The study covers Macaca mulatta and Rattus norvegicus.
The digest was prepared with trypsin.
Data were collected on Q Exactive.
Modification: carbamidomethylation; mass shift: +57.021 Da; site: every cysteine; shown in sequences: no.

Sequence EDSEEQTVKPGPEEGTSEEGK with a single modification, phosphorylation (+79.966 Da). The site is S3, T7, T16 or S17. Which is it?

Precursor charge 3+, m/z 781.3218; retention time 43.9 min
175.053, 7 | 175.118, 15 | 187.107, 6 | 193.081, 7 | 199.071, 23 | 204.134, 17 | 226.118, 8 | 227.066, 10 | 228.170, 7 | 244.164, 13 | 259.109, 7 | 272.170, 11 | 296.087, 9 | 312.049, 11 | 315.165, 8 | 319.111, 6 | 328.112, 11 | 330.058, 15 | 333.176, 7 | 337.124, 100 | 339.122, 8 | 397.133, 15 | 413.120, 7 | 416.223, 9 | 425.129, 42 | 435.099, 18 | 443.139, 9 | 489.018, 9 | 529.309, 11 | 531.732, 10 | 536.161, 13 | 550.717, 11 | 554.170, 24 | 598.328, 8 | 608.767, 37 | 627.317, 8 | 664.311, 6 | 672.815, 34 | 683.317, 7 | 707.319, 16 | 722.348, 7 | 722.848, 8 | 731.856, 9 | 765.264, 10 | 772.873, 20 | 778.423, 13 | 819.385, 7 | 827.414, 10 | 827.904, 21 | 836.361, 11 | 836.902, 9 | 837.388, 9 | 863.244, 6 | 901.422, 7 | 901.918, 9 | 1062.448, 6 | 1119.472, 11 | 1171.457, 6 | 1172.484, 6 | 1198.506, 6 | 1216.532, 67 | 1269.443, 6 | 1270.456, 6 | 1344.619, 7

The modification sits at S3, so the peptide is EDS[+79.9663]EEQTVKPGPEEGTSEEGK. y15++ at 772.873, y16++ at 836.902 and y17++ at 901.422 can be explained by S3 but not by T7. Compatible with y12++ at 608.767, y13++ at 672.815 and y12 at 1216.532: S3. Not compatible: T16. There is a fit between y12++ at 608.767, y13++ at 672.815 and y12 at 1216.532 and S3, and none between y12++ at 608.767, y13++ at 672.815 and y12 at 1216.532 and S17.

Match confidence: very high
What each peak is:
  187.107 y2-NH3
  204.134 y2
  227.066 b2-H2O
  315.165 y3-H2O
  333.176 y3
  443.139 b4-H3PO4
  531.732 y10++
  608.767 y12++
  672.815 y13++
  707.319 y7
  722.348 y14++
  722.848 y14++ 13C
  772.873 y15++
  827.904 y16-H2O++
  836.361 y8
  836.902 y16++
  901.422 y17++
  901.918 y17++ 13C
  1062.448 y10
  1119.472 y11
  1216.532 y12
  1344.619 y13